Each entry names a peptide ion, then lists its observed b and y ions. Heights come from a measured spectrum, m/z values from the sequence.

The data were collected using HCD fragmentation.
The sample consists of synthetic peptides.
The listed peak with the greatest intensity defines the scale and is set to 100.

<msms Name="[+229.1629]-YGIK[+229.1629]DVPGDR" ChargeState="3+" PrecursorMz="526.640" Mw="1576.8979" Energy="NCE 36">
<mass_to_charge>518.316 543.289 175.119 702.400 567.850 444.220 593.343 450.255 644.887 393.234 460.802 563.339 508.290 658.315 616.376 1035.624 347.167</mass_to_charge>
<h>100 51 49 41 24 15 13 6 6 5 5 5 4 4 2 2 1</h>
<label>"b5^2+" "y5" "y1" "b9^2+" "b6^2+" "y4" "y9^2+" "b2" "b8^2+" "b1" "b4^2+" "b3" "y7^2+" "y6" "b7^2+" "b5" "y3"</label>
</msms>

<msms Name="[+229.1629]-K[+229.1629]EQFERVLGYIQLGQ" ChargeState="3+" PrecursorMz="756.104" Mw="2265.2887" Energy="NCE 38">
<mass_to_charge>854.993 975.564 911.535 204.098 147.076 773.461 638.874 317.182 587.428 688.409 1060.617 358.739 744.951 1032.106 294.218 422.768 560.824 716.471 1120.640 445.241 496.302</mass_to_charge>
<h>100 66 58 56 48 29 11 9 9 8 8 7 7 5 4 4 4 4 3 2 2</h>
<label>"b10^2+" "b12^2+" "b11^2+" "y2" "y1" "b9^2+" "b6^2+" "y3" "b1" "b7^2+" "b14^2+" "b2^2+" "b8^2+" "b13^2+" "b1^2+" "b3^2+" "b5^2+" "b2" "b5" "y4" "b4^2+"</label>
</msms>

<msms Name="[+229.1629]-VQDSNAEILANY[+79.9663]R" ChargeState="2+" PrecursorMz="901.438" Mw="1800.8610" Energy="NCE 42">
<mass_to_charge>973.479 572.324 329.239 175.119 773.399 457.297 844.436 603.229 1230.551 829.397 716.313 1086.563 418.149 659.356 532.192 1029.476 1199.647 958.439 515.242 1143.519 1345.578</mass_to_charge>
<h>100 94 85 78 49 40 40 37 37 29 27 26 23 19 15 11 10 6 5 5 5</h>
<label>"b7" "b3" "b1" "y1" "b5" "b2" "b6" "y4" "y10" "y6" "y5" "b8" "y2" "b4" "y3" "y8" "b9" "y7" "y8^2+" "y9" "y11"</label>
</msms>

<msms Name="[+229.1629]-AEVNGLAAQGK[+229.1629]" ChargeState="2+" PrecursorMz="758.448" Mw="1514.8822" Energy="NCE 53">
<mass_to_charge>430.250 301.207 700.383 643.361 529.318 433.297 376.276 813.467 561.356 632.393 703.430 884.504</mass_to_charge>
<h>100 88 24 22 18 16 9 6 4 3 2 2</h>
<label>"b2" "b1" "b5" "b4" "b3" "y2" "y1" "b6" "y3" "y4" "y5" "b7"</label>
</msms>

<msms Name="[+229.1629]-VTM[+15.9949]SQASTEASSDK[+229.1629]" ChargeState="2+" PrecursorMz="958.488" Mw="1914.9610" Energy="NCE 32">
<mass_to_charge>376.276 329.239 736.404 1053.526 1124.563 1540.700 430.286 665.367 966.494 1252.622 1339.654 578.335 865.446 1587.737 950.481 863.449 577.322 491.303 792.412 1180.572 664.354 1051.529 1251.609</mass_to_charge>
<h>100 43 30 30 27 24 22 22 19 19 19 17 17 17 15 14 13 12 11 9 7 6 6</h>
<label>"y1" "b1" "y5" "y8" "y9" "b13" "b2" "y4" "y7" "y10" "y11" "y3" "y6" "y13" "b7" "b6" "b3" "y2" "b5" "b9" "b4" "b8" "b10"</label>
</msms>

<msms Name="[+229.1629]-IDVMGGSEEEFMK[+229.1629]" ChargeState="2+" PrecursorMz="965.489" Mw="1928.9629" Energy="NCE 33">
<mass_to_charge>458.281 376.276 557.350 343.254 654.385 688.390 1242.587 507.316 1373.628 1472.696 1587.723 1147.550 1276.593 1018.508 1423.661 912.470 1185.566 745.412 783.427 802.433 889.465 1128.544</mass_to_charge>
<h>100 52 36 30 24 24 24 22 20 20 19 15 14 13 13 11 11 6 5 4 4 4</h>
<label>"b2" "y1" "b3" "b1" "y3" "b4" "y9" "y2" "y10" "y11" "y12" "b9" "b10" "b8" "b11" "y5" "y8" "b5" "y4" "b6" "b7" "y7"</label>
</msms>